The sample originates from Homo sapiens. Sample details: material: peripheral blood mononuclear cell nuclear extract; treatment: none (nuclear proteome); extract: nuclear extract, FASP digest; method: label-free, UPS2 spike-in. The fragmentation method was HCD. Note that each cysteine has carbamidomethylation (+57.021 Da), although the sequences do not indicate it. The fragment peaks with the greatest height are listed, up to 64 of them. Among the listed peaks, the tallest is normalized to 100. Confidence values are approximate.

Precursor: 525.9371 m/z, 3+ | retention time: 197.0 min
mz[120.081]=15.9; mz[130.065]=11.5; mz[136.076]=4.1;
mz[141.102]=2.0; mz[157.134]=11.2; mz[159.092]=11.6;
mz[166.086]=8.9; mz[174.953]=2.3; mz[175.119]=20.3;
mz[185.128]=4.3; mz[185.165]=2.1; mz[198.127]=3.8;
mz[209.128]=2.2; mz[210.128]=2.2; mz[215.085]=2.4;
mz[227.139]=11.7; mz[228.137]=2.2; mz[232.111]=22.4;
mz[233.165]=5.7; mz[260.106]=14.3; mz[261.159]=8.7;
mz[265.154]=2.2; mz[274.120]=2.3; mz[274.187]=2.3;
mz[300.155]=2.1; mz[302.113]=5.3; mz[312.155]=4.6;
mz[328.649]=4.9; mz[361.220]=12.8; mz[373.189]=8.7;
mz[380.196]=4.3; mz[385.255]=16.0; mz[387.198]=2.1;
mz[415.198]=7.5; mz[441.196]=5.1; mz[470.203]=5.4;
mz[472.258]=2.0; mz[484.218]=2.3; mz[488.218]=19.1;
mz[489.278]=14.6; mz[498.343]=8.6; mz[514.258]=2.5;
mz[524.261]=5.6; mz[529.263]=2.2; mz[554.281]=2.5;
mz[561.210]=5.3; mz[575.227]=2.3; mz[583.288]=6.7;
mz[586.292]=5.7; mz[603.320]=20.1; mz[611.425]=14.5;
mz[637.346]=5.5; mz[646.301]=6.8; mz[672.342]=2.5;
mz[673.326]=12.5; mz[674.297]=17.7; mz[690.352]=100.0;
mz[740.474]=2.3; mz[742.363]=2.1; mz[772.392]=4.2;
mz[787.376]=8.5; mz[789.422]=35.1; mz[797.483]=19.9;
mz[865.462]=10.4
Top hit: CVIDWLVSNQSVR
Probability correct: 0.99
Elemental formula: C68H110N20O21S | Monoisotopic mass: 1574.7875 Da | Precursor error: +1.2 ppm | Backbone bonds with an ion: 11 of 12 | Protein: Pleckstrin (PLEK, P08567) | Measured neutral mass: 1574.789 Da
Ion assignments:
175.119,y1
274.187,y2
361.220,y3
489.278,y4
603.320,y5
690.352,y6
789.422,y7
260.106,b2
373.189,b3
488.218,b4
674.297,b5
787.376,b6
586.292,y5-NH3
672.342,y6-H2O
673.326,y6-NH3
772.392,y7-NH3
470.203,b4-H2O
232.111,a2
646.301,a5
274.120,int. DW-CO
302.113,int. DW
415.198,int. IDW
159.092,imm. W